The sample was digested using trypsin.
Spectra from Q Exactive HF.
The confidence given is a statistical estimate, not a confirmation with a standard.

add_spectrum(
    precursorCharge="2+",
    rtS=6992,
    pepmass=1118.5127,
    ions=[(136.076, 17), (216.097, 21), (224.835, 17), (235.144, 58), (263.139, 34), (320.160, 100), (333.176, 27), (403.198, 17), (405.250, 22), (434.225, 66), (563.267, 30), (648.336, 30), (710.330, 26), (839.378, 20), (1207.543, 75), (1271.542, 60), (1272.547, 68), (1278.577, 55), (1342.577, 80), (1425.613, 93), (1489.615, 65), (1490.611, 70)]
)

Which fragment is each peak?
333.176 = y(3) +GEK, 434.225 = y(4) +T, 563.267 = y(5) +E, 710.330 = y(6) +F, 839.378 = y(7) +E, 1271.542 = y(11), 1342.577 = y(12) +A, 1489.615 = y(13) +M[Oxidation], 263.139 = b(2) +VY, 320.160 = b(3) +G, 648.336 = b(6) +LTN, 1207.543 = y(11)-CH4SO, 1278.577 = y(12)-CH4SO, 1425.613 = y(13)-CH4SO, 235.144 = a(2), 216.097 = internal-TN, 136.076 = imm. Y, 1272.547 = y(11) isotope, 1490.611 = y(13) isotope

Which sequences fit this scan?
VYGLTNVM[Oxidation]AGEM[Oxidation]VEFETGEK, 0.99